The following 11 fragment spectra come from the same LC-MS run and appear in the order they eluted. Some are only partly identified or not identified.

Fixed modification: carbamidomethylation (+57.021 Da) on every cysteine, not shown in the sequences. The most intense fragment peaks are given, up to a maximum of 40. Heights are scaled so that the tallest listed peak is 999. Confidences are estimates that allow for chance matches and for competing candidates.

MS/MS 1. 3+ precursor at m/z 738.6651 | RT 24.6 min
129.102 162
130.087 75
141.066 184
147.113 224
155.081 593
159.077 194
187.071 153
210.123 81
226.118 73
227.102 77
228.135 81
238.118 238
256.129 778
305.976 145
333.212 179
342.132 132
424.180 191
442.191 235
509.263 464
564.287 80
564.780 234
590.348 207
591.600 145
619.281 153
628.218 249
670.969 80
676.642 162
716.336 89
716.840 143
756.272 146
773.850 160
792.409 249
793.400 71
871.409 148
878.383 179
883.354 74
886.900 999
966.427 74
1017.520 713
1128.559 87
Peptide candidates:
  ADPGTPEN[Deamidated]GNDQPQSDKESVK (85%)
PTMs: deamidation on N8 | Protein: Endomucin (EMCN, Q9ULC0)
Matched peaks:
| m/z | ion |
|---|---|
| 129.102 | y1-H2O |
| 130.087 | y1-NH3 |
| 147.113 | y1 |
| 155.081 | int(PG) |
| 159.077 | a2 |
| 187.071 | b2 |
| 226.118 | int(QP) |
| 227.102 | int(PE) |
| 256.129 | a3 |
| 333.212 | y3 |
| 424.180 | b5-H2O |
| 442.191 | b5 |
| 509.263 | y9++ |
| 564.287 | y10-H2O++ |
| 564.780 | y10-NH3++ |
| 590.348 | y5 |
| 628.218 | int(PEN[Deamidated]GND) |
| 676.642 | y19+++ |
| 716.336 | y13++ |
| 716.840 | y13++ isotope |
| 773.850 | y14++ |
| 792.409 | y7 |
| 878.383 | y16-NH3++ |
| 886.900 | y16++ |
| 1017.520 | y9 |
| 1128.559 | y10-NH3 |

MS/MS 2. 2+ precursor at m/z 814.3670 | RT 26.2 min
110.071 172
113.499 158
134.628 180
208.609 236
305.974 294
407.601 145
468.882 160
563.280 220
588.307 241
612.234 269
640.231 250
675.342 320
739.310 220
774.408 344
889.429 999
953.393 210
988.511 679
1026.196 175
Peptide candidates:
  [Formyl]-DSSGQHVDVSPTSQR (35%)
Matched peaks:
| m/z | ion |
|---|---|
| 110.071 | H immonium |
| 563.280 | y10++ |
| 588.307 | y5 |
| 612.234 | a6 |
| 640.231 | b6 |
| 675.342 | y6 |
| 739.310 | b7 |
| 774.408 | y7 |
| 889.429 | y8 |
| 953.393 | b9 |
| 988.511 | y9 |

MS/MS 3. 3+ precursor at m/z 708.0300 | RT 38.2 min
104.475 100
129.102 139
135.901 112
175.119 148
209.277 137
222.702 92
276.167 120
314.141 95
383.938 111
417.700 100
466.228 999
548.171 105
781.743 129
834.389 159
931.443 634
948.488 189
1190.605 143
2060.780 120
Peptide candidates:
  KREYIEELEPPTDSSTAR at M+1 (60%)
Matched peaks:
| m/z | ion |
|---|---|
| 175.119 | y1 |
| 417.700 | y8++ |
| 466.228 | y9++ |
| 834.389 | y8 |
| 931.443 | y9 |
| 948.488 | b7 |
| 1190.605 | b9 |

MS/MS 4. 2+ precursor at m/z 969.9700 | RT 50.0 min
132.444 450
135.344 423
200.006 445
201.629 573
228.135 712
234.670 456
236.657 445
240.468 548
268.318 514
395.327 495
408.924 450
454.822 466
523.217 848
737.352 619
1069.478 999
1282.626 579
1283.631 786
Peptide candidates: unassigned

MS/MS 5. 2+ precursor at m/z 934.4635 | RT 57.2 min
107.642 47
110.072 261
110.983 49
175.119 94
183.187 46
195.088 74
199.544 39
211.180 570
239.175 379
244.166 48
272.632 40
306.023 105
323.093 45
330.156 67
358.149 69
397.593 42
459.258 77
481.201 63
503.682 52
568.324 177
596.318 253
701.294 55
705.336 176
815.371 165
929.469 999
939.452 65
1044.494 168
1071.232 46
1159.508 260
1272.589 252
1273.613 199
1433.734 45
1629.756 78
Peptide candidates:
  [Delta:H(2)C(2)]-IVYGHLDDPASQEIER (35%)
Matched peaks:
| m/z | ion |
|---|---|
| 110.072 | H immonium |
| 175.119 | y1 |
| 195.088 | int(GH) |
| 211.180 | a2 |
| 239.175 | b2 |
| 358.149 | int(YGH) |
| 459.258 | b4 |
| 481.201 | int(HLDD) |
| 568.324 | a5 |
| 596.318 | b5 |
| 705.336 | y12++ |
| 815.371 | y14++ |
| 929.469 | y8 |
| 939.452 | b8 |
| 1044.494 | y9 |
| 1159.508 | y10 |
| 1272.589 | y11 |
| 1629.756 | y14 |

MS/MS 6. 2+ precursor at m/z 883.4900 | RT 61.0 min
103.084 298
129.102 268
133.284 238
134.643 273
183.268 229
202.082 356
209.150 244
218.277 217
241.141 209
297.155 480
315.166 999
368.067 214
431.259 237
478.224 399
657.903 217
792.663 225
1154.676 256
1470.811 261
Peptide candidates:
  NSIYVIQQGAFLGLNK at M+1 (90%)
PTMs: none | Protein: Leucine-rich repeat-containing protein 19 (LRRC19, Q9H756)
Matched peaks:
| m/z | ion |
|---|---|
| 129.102 | y1-H2O |
| 202.082 | b2 |
| 297.155 | b3-H2O |
| 315.166 | b3 |
| 431.259 | y4 |
| 478.224 | b4 |

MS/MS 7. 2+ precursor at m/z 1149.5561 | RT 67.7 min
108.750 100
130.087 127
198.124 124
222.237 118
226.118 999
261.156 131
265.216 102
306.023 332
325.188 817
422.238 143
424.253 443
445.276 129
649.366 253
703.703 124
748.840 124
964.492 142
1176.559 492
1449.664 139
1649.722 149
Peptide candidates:
  [Delta:H(2)C(2)]-AQPVQVAEGSEPDGFWEALGGK (40%)
Matched peaks:
| m/z | ion |
|---|---|
| 130.087 | y1-NH3 |
| 198.124 | a2 |
| 226.118 | b2 |
| 261.156 | y3 |
| 325.188 | int(QPV) |
| 422.238 | b4 |
| 424.253 | int(PVQV) |
| 445.276 | y5 |
| 649.366 | b6 |
| 964.492 | y9 |
| 1176.559 | y11 |
| 1449.664 | y14 |

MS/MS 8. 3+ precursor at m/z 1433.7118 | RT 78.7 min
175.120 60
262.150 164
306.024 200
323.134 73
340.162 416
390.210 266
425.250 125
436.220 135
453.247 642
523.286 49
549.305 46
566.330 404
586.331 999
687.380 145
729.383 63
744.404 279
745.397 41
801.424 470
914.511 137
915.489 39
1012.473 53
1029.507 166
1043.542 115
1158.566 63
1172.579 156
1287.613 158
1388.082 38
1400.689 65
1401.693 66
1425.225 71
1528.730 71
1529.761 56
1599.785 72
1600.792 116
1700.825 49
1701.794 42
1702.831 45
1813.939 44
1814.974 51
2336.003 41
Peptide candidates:
  [Delta:H(2)C(2)]-QGQIIYNWQGAQSTQDEVAASAILTAQLDEELGGTPVQSR (90%)
PTMs: an acetaldehyde adduct on the N-terminus | Protein: Gelsolin (GSN, P06396)
Matched peaks:
| m/z | ion |
|---|---|
| 175.120 | y1 |
| 262.150 | y2 |
| 323.134 | b3-NH3 |
| 340.162 | b3 |
| 390.210 | y3 |
| 425.250 | a4 |
| 436.220 | b4-NH3 |
| 453.247 | b4 |
| 549.305 | b5-NH3 |
| 566.330 | b5 |
| 586.331 | y5 |
| 687.380 | y6 |
| 729.383 | b6 |
| 744.404 | y7 |
| 801.424 | y8 |
| 914.511 | y9 |
| 1012.473 | b8-NH3 |
| 1029.507 | b8 |
| 1043.542 | y10 |
| 1172.579 | y11 |
| 1287.613 | y12 |
| 1400.689 | y13 |
| 1401.693 | y13 isotope |
| 1528.730 | y14 |
| 1599.785 | y15 |
| 1600.792 | y15 isotope |
| 1700.825 | y16 |
| 1813.939 | y17 |

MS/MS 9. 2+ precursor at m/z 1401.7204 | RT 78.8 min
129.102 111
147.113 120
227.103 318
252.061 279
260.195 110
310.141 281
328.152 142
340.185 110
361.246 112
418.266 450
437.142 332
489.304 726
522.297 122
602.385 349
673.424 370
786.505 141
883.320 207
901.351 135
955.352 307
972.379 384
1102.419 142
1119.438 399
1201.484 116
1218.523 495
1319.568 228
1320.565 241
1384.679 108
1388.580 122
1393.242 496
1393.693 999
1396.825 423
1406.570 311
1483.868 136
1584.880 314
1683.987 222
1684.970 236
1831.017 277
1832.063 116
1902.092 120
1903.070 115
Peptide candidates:
  NDANPETHAFVTSPEIVTALAIAGTLK and a sodium ion in place of a proton (+21.982 Da), position not fixed by the fragments (90%)
Protein: Aconitate hydratase, mitochondrial (ACO2, Q99798)
Matched peaks:
| m/z | ion |
|---|---|
| 129.102 | y1-H2O |
| 147.113 | y1 |
| 227.103 | int(PE) |
| 252.061 | b2 |
| 260.195 | y2 |
| 310.141 | int(PET-H2O) |
| 328.152 | int(PET) |
| 340.185 | int(PEI) |
| 361.246 | y3 |
| 418.266 | y4 |
| 437.142 | b4 |
| 489.304 | y5 |
| 602.385 | y6 |
| 673.424 | y7 |
| 786.505 | y8 |
| 883.320 | b8-H2O |
| 901.351 | b8 |
| 955.352 | b9-NH3 |
| 972.379 | b9 |
| 1102.419 | b10-NH3 |
| 1119.438 | b10 |
| 1201.484 | b11-NH3 |
| 1218.523 | b11 |
| 1319.568 | b12 |
| 1320.565 | b12 isotope |
| 1388.580 | b13-H2O |
| 1396.825 | y14 |
| 1406.570 | b13 |
| 1483.868 | y15 |
| 1683.987 | y17 |
| 1902.092 | y19 |

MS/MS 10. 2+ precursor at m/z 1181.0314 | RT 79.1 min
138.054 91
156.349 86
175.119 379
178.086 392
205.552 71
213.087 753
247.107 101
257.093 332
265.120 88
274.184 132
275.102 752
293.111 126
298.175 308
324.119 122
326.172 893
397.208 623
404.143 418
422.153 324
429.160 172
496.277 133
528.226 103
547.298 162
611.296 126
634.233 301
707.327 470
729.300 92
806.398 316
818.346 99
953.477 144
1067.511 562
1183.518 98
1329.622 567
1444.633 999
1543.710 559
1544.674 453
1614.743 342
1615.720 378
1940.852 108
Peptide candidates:
  [Acetyl]-YSEPDLAVDFDNFVCCLVR (85%)
PTMs: acetylation on the N-terminus | Protein: Calpain-1 catalytic subunit (CAPN1, P07384)
Matched peaks:
| m/z | ion |
|---|---|
| 175.119 | y1 |
| 178.086 | a1 |
| 213.087 | int(PD) |
| 265.120 | a2 |
| 274.184 | y2 |
| 275.102 | b2-H2O |
| 293.111 | b2 |
| 326.172 | int(PDL) |
| 397.208 | int(PDLA) |
| 404.143 | b3-H2O |
| 422.153 | b3 |
| 429.160 | int(SEPD) |
| 496.277 | int(PDLAV) |
| 547.298 | y4 |
| 634.233 | b5 |
| 707.327 | y5 |
| 729.300 | b6-H2O |
| 806.398 | y6 |
| 818.346 | b7 |
| 953.477 | y7 |
| 1067.511 | y8 |
| 1329.622 | y10 |
| 1444.633 | y11 |
| 1543.710 | y12 |
| 1614.743 | y13 |

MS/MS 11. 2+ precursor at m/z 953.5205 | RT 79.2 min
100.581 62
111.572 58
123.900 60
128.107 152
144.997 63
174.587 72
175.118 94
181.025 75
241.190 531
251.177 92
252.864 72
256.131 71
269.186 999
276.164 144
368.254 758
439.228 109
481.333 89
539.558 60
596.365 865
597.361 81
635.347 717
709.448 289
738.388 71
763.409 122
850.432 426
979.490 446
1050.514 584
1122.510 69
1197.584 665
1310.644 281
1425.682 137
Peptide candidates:
  [Acetyl]-LLVLDLFAESQPVYTR (90%)
PTMs: acetylation on the N-terminus | Protein: Alpha-N-acetylglucosaminidase (NAGLU, P54802)
Matched peaks:
| m/z | ion |
|---|---|
| 128.107 | a1 |
| 175.118 | y1 |
| 241.190 | a2 |
| 251.177 | b2-H2O |
| 269.186 | b2 |
| 276.164 | y2 |
| 368.254 | b3 |
| 439.228 | y3 |
| 481.333 | b4 |
| 596.365 | b5 |
| 635.347 | y5 |
| 709.448 | b6 |
| 763.409 | y6 |
| 850.432 | y7 |
| 979.490 | y8 |
| 1050.514 | y9 |
| 1197.584 | y10 |
| 1425.682 | y12 |

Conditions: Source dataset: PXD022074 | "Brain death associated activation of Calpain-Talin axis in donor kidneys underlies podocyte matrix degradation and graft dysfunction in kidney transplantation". The sample material stems from Homo sapiens. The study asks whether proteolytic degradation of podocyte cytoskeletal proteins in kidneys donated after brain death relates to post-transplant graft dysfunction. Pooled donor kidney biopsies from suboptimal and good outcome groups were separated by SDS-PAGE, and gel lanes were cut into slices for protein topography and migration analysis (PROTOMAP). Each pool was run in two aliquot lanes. Conditions of this sample: run type: fraction series; material: kidney cortex biopsy, pooled; fraction: gel slice 09. Digestion: trypsin. For these measurements the instrument was Q Exactive HF.